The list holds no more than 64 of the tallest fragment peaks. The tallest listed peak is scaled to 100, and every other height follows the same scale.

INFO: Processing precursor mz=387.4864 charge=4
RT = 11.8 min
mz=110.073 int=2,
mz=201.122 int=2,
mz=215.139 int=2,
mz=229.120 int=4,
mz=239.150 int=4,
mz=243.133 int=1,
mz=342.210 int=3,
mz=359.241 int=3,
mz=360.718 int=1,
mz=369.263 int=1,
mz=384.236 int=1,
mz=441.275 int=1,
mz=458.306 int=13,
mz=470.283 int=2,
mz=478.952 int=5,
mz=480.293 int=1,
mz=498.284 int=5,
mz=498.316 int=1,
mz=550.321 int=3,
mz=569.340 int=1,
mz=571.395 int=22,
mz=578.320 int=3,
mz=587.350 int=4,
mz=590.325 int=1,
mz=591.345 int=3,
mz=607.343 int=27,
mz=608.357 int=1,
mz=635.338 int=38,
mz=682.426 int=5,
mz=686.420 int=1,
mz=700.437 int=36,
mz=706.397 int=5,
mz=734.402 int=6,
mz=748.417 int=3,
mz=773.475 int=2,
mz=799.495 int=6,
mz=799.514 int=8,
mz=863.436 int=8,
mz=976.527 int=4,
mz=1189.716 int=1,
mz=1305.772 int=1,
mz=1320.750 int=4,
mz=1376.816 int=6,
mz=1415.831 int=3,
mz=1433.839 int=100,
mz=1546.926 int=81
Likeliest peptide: IGAVRGGHVEIVRAL - 99%
Chemical formula: C68H119N23O18; Monoisotopic mass: 1545.9103 Da; Matched intensity: 69%; Bond coverage: 9 of 14; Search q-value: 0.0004; Protein: Kinase D-interacting substrate of 220 kDa (KIDINS220, Q9ULH0); Protein's organism: Homo sapiens; Measured neutral mass: 1545.916 Da; Order not fixed by the main ion series: V4-H8, R13-A14
Peak annotations:
y3	359.241
y4	458.306
y5	571.395
y6	700.437
y7	799.495
y12	1305.772
y13	1376.816
y14	1433.839
b8	748.417
b10	976.527
b14	1415.831
y3-NH3	342.210
y4-NH3	441.275
y6-H2O	682.426
b5-NH3	480.293
prec	1546.926
internal-VE-CO	201.122
internal-EI-CO	215.139
internal-VE	229.120
internal-EI	243.133
internal-IVR	369.263
internal-GAVR	384.236
immonium H	110.073

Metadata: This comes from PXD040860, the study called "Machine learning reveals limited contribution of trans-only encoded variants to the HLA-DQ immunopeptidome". Sample organism: Homo sapiens. The sample: run type: fraction series; strain: IHW09090; material: HLA-homozygous B lymphoblastoid cells; medium: RPMI with 15% fetal bovine serum and sodium pyruvate; extract: HLA-DQ-bound peptides (SPVL3 antibody affinity eluate); fraction: RP-HPLC fraction 20. Digestion enzyme: none used. The mass spectrometer was TripleTOF 5600.